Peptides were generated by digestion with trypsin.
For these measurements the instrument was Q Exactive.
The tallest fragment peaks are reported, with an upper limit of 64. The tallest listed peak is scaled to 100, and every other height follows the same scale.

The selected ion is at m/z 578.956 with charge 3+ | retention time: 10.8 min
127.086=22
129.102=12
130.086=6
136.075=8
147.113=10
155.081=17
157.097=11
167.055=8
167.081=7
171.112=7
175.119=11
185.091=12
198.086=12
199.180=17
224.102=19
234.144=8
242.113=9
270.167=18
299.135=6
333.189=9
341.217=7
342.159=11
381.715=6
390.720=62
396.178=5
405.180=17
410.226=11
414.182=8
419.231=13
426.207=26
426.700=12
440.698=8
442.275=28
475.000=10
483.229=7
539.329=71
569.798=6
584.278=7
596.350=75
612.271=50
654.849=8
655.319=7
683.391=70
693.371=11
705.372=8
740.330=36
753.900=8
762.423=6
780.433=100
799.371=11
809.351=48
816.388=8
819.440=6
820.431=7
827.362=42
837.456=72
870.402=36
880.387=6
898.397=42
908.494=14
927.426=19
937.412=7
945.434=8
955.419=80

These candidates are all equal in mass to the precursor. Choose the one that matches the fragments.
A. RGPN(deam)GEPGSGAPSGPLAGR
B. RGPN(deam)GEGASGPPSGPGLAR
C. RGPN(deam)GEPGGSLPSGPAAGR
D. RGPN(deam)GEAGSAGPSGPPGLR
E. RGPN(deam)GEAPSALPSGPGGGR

Candidate D. A count of matched b and y ions gives 5 for A, 9 for B, 5 for C, 19 for D and 6 for E.

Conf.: good
Peak assignments: internal-GP-CO = 127.086, internal-GP = 155.081, internal-PS-CO = 157.097, internal-PS-H2O = 167.081, internal-GL = 171.112, y1 = 175.119, internal-PS = 185.091, internal-GPS-H2O = 224.102, internal-GPS = 242.113, y5 2+ = 270.167, internal-GPSG = 299.135, y7-H2O 2+ = 333.189, b7 2+ = 342.159, y8-H2O 2+ = 381.715, y8 2+ = 390.720, b9-H2O 2+ = 405.180, y9-H2O 2+ = 410.226, b9 2+ = 414.182, y9 2+ = 419.231, b4 = 426.207, b10-H2O 2+ = 440.698, y4 = 442.275, b5 = 483.229, y5 = 539.329, a6 = 584.278, y6 = 596.350, b6 = 612.271, b8 = 740.330, y8-H2O = 762.423, y8 = 780.433, a9 = 799.371, b9-H2O = 809.351, y9-H2O = 819.440, y9-NH3 = 820.431, b9 = 827.362, y9 = 837.456, a10 = 870.402, b10-H2O = 880.387, b10 = 898.397, y10 = 908.494, a11 = 927.426, b11-H2O = 937.412, b11 = 955.419